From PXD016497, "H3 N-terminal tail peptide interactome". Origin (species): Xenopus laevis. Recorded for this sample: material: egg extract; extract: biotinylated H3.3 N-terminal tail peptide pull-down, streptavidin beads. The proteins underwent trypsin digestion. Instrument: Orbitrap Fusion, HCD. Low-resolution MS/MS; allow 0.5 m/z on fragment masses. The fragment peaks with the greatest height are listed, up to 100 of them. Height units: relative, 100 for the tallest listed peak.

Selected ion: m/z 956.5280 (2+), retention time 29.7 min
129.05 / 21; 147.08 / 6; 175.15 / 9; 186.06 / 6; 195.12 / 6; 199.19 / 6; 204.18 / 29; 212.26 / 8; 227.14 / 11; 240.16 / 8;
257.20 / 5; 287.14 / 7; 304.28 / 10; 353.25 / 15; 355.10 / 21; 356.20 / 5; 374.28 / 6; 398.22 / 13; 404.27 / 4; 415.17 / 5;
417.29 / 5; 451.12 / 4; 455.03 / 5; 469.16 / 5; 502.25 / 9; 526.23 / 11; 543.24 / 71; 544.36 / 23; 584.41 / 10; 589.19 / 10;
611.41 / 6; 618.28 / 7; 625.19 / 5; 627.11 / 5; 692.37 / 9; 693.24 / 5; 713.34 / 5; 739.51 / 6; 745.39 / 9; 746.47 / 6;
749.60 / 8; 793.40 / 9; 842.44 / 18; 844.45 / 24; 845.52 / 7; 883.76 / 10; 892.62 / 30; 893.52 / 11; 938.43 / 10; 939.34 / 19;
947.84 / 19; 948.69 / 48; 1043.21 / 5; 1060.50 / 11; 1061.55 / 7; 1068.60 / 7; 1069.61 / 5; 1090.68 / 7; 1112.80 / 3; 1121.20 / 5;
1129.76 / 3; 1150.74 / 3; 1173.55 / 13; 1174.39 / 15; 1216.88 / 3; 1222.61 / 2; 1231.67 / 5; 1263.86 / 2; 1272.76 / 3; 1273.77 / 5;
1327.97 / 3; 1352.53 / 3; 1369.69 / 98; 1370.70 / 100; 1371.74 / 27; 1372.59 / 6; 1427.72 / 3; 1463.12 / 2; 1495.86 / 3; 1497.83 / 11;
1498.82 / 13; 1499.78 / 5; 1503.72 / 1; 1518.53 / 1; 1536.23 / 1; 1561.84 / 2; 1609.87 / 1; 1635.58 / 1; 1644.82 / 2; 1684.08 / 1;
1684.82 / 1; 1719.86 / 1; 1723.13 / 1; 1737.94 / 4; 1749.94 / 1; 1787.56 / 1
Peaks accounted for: y1 +R (175.15), y2 +E (304.28), y3 +L (417.29), y6 +QAE (745.39), y7 +V (844.45), y9 +TD (1060.50), y10 +L (1173.55), y11 +V (1272.76), y12 +P (1369.69), y13 +K (1497.83), y13++ (749.60), y15++ +GQ (842.44), y16++ +T (892.62), b4 (415.17), b5 +K (543.24), b7 +PV (739.51), b10 +LTD (1068.60), b11++ +V (584.41), b14 +QAE (1495.86), b16 +LE (1737.94), b2-H2O (212.26), b4-NH3 (398.22), b5-NH3 (526.23), b11-NH3 (1150.74), b16-H2O (1719.86), b5 isotope (544.36), y7 isotope (845.52), y9 isotope (1061.55), b10 isotope (1069.61), y12 isotope (1370.70)
Candidates, best first:
1) KTGQKPVLTDVQAELER (prob. 99%)
Formula: C82H142N24O28
Monoisotopic mass: 1911.0425 Da
Matched intensity: 52%
Backbone bonds with an ion: 12 of 16
Neutral mass: 1911.041 Da
Order not shown by the fragments: G3-Q4, T9-D10, Q12-E14